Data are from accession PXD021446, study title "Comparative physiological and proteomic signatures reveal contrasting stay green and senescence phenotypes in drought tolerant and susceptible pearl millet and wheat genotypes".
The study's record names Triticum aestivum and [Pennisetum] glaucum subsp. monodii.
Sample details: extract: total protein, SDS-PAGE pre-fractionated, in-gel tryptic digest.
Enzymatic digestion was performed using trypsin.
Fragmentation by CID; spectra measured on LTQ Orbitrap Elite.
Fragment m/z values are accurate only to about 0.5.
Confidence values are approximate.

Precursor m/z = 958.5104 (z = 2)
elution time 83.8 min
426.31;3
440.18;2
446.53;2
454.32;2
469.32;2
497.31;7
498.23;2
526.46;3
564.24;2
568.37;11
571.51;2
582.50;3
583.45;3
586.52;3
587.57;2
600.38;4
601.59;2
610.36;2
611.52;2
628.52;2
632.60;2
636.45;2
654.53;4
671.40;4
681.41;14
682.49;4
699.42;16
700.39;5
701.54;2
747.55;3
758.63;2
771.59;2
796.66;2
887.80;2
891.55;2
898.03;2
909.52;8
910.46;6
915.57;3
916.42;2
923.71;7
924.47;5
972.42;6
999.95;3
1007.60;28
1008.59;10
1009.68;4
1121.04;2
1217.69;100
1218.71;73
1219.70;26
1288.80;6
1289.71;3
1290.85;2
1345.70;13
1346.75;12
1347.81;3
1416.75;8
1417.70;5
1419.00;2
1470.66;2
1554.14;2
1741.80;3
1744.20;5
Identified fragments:
747.55  y(7)
910.46  y(8)
1007.60  y(9)
1217.69  y(11)
1288.80  y(12)
1345.70  y(13)
1416.75  y(14)
699.42  b(8)
909.52  b(10)
1741.80  b(18)
610.36  b(7)-H2O
681.41  b(8)-H2O
891.55  b(10)-H2O
600.38  a(7)
671.40  a(8)
682.49  b(8)-H2O+i
700.39  b(8)+i
1008.59  y(9)+i
1218.71  y(11)+i
1289.71  y(12)+i
1346.75  y(13)+i
1417.70  y(14)+i
Candidates:
* ALSEVAGAPLPYDSVTAVR (confidence 99%)
Formula: C85H138N22O28
Precursor error: +0.6 ppm
Intensity explained: 70%
Backbone bonds with an ion: 8 of 18
Protein match: NADH dehydrogenase [ubiquinone] iron-sulfur protein 1, mitochondrial (LOC123090867, A0A3B6IMV7)
Order taken from the database: A1-V5, P9-L10, D13-V18